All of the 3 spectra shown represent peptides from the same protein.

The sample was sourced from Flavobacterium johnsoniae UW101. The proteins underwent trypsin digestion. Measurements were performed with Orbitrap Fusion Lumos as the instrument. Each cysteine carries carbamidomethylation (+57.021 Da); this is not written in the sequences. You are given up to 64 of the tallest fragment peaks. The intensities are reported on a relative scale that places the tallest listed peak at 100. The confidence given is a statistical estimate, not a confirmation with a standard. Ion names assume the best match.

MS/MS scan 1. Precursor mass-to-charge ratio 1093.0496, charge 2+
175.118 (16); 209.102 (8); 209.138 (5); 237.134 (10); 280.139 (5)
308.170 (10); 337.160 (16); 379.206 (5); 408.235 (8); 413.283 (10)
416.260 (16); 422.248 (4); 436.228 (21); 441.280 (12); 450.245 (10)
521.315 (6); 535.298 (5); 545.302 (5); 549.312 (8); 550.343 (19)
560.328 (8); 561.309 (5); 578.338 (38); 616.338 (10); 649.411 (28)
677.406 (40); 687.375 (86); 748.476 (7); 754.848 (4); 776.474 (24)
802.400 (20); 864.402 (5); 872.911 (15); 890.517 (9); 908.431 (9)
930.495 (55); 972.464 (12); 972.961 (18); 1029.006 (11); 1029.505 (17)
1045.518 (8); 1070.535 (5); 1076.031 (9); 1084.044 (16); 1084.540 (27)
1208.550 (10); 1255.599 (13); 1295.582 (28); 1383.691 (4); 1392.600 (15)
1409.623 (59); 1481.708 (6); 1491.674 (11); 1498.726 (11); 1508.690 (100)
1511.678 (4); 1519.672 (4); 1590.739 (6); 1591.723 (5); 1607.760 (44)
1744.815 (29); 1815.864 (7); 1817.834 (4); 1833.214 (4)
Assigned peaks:
mz,ion
1508.690,y13
687.375,y6
1409.623,y12
930.495,y8
1607.760,y14
677.406,b7
578.338,b6
1744.815,y15
1295.582,y11
649.411,a7
1084.540,parent-NH3++
776.474,b8
802.400,y7
550.343,a6
972.961,y18++ iso1
1029.505,y19++ iso1
416.260,y3
175.118,y1
1084.044,parent-H2O++
337.160,int. GAAH
1392.600,y12-NH3
872.911,y15++
1255.599,b12
441.280,b5
972.464,y18++
1491.674,y13-NH3
1029.006,y19++
1498.726,b14
1208.550,y10
616.338,y5
450.245,int. HVVN
237.134,int. HV
308.170,int. AHV
413.283,a5
890.517,b9
908.431,y16++
1045.518,y9
560.328,b6-H2O
209.102,int. AH
1815.864,y16
748.476,a8
1481.708,b14-NH3
1590.739,y14-NH3
545.302,y4
280.139,int. AAH
561.309,b6-NH3
379.206,int. AAHV
864.402,y15-NH3++
209.138,int. HV-CO
754.848,y13++
1383.691,b13
Proposed sequence: KLGAAHVVNSM(diox)DKDAAEQIR [90%]

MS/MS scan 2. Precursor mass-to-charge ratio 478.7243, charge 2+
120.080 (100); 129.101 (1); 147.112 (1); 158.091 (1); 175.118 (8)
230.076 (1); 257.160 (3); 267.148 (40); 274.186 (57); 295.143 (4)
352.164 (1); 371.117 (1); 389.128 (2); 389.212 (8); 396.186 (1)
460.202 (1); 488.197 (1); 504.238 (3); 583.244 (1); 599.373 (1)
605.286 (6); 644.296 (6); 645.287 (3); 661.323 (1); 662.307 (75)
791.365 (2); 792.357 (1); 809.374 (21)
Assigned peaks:
mz,ion
120.080,Imm-F
662.307,y6
274.186,y2
267.148,a2
809.374,y7
175.118,y1
389.212,y3
605.286,y5
644.296,y6-H2O
295.143,b2
504.238,y4
257.160,y2-NH3
389.128,int. GTN(deam)D
791.365,y7-H2O
396.186,y7-H2O++
352.164,b3
158.091,y1-NH3
Proposed sequence: FFGTN(deam)DVR [99%]

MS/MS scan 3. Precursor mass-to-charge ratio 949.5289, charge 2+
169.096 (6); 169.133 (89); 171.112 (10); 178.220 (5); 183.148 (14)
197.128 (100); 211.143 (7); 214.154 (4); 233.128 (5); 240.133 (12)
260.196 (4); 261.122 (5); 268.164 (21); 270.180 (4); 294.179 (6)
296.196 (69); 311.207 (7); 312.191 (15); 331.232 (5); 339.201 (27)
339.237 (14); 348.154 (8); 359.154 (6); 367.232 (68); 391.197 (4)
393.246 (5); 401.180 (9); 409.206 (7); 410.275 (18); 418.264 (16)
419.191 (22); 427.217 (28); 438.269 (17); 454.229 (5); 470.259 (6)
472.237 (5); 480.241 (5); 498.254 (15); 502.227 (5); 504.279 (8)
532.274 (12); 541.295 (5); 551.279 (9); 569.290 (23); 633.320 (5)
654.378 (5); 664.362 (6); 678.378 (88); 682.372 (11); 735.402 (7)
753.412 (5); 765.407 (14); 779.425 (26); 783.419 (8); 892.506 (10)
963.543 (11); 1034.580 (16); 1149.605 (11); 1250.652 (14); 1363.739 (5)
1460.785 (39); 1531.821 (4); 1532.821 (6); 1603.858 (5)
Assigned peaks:
mz,ion
197.128,b2
169.133,a2
678.378,y6
296.196,b3
367.232,b4
1460.785,y14
427.217,int. PLTD
339.201,int. VAAP
779.425,y7
569.290,int. PLTDAA
419.191,int. PYSA
410.275,a5
438.269,b5
1034.580,y10
418.264,y4
498.254,int. PLTDA
312.191,int. PLT
339.237,a4
183.148,int. PL-CO
1250.652,y12
240.133,int. AAP
532.274,int. PYSAI
682.372,y13++
963.543,y9
1149.605,y11
171.112,int. VA
892.506,y8
348.154,int. PYS
211.143,int. PL
294.179,int. PLT-H2O
169.096,int. AP
1532.821,y15 iso1
359.154,int. TDAA
261.122,int. PY
233.128,int. PY-CO
1363.739,y13
331.232,y3
1531.821,y15
260.196,y2
270.180,int. VVA
Proposed sequence: PVVAAPLTDAALTPYSAIK [98%]

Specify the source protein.
alcohol dehydrogenase (Fjoh_4167, A5FC99).

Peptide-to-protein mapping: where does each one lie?
FFGTNDVR (6-13), PVVAAPLTDAALTPYSAIK (141-159), KLGAAHVVNSMDKDAAEQIR (210-229).

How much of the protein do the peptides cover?
14% of the protein: 47 of 341 residues.